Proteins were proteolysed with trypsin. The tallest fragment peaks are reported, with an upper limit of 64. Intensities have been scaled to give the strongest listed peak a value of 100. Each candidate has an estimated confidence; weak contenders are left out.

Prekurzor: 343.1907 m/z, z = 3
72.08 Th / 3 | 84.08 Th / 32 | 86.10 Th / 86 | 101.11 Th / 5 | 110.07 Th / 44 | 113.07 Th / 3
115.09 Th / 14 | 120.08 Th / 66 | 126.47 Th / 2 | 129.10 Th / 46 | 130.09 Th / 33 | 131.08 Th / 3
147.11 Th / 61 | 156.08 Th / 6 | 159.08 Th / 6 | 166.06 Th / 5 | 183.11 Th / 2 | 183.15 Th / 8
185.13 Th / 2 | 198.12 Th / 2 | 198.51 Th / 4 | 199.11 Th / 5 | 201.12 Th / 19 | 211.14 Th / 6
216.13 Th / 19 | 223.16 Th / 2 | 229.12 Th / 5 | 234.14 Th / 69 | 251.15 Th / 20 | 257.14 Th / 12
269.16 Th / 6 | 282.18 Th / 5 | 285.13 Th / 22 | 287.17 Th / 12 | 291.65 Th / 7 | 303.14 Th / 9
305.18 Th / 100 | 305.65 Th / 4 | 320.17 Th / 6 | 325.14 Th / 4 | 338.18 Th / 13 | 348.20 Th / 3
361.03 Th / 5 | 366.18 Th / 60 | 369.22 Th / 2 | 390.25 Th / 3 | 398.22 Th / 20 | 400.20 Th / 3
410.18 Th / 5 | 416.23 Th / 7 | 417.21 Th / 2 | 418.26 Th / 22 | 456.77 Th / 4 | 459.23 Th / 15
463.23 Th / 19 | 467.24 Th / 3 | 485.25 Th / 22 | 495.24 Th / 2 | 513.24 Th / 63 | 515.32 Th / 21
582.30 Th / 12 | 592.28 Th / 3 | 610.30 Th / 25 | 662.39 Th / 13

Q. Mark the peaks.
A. 305.18 -> y3, 86.10 -> imm. L/I, 234.14 -> y2, 120.08 -> imm. F, 513.24 -> b4, 147.11 -> y1, 366.18 -> b3, 129.10 -> y1-H2O, 110.07 -> imm. H, 130.09 -> y1-NH3, 84.08 -> imm. K-NH3, 610.30 -> b5, 285.13 -> int HF, 418.26 -> y4, 485.25 -> a4, 515.32 -> y5, 251.15 -> int LH, 398.22 -> int LHF, 201.12 -> a2, 216.13 -> y2-H2O, 338.18 -> a3, 662.39 -> y6, 257.14 -> int HF-CO, 287.17 -> y3-H2O, 582.30 -> a5, 183.15 -> int PL-CO, 211.14 -> int PL, 159.08 -> int AS, 229.12 -> b2, 101.11 -> imm. K, 282.18 -> int PLA, 305.65 -> b5²⁺, 456.77 -> y8²⁺, 592.28 -> b5-H2O, 131.08 -> int AS-CO, 495.24 -> b4-H2O, 223.16 -> int LH-CO, 185.13 -> int LA

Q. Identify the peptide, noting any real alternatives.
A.
1) N[Deamidated]LHFPLASK: 0.99

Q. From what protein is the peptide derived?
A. Inosine-5'-monophosphate dehydrogenase (SMACR_02848, A0A8S8ZTT4), residues 238 to 246.

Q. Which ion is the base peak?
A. That peak, m/z 305.18, is y3: the last 3 residues (ASK), charge 1+.

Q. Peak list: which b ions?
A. b2, b3, b4 and b5.

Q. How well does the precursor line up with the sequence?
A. The expected m/z is 343.1906, making the error +0.4 ppm.